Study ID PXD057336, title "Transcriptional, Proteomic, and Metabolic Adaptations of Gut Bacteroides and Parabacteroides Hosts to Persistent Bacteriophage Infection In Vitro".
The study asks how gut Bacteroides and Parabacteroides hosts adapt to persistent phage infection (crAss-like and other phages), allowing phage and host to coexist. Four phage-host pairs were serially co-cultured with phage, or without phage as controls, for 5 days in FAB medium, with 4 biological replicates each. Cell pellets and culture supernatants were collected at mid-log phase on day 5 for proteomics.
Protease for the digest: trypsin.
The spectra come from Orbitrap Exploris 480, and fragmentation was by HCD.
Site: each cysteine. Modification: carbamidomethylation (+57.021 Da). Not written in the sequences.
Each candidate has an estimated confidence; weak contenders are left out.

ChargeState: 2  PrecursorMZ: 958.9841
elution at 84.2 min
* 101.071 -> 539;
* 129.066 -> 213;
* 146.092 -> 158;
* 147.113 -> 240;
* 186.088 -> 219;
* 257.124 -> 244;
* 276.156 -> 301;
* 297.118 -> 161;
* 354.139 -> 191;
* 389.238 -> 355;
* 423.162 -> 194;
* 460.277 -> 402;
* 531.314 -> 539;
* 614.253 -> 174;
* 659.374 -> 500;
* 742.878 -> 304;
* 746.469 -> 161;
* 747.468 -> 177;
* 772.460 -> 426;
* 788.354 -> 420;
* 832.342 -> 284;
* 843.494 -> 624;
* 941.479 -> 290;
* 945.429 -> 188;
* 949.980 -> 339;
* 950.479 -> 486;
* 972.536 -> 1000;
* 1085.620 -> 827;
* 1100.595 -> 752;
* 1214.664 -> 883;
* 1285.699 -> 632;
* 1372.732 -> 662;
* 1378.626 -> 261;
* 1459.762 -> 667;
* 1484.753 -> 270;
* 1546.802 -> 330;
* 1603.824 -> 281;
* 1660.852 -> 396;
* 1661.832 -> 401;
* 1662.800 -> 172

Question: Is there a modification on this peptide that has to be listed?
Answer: Negative.

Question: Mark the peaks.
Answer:
  147.11 y1 +K
  276.16 y2 +E
  389.24 y3 +L
  460.28 y4 +A
  531.31 y5 +A
  659.37 y6 +Q
  772.46 y7 +L
  843.49 y8 +A
  972.54 y9 +E
  1085.62 y10 +I
  1214.66 y11 +E
  1285.70 y12 +A
  1372.73 y13 +S
  1459.76 y14 +S
  1546.80 y15 +S
  1603.82 y16 +G
  1660.85 y17 +G
  129.07 b2 +AG
  257.12 b3 +Q
  832.34 b10
  945.43 b11 +I
  297.12 b4-17
  354.14 b5-17
  614.25 b8-18
  101.07 a2
  949.98 precursor-18(2+)
  186.09 int. GQ
  950.48 precursor-18(2+) 13C

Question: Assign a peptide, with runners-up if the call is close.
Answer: AGQGGSSSAEIEALQAALEK (0.99)

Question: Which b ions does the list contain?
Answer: b2, b3, b10 and b11.

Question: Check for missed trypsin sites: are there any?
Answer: No.

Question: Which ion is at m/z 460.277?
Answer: The peak at m/z 460.277 belongs to y4, i.e. the last 4 residues (ALEK), charge 1+.

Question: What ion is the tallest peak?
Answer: The ion y9 gives the peak at m/z 972.536; it corresponds to the last 9 residues (EALQAALEK), charge 1+.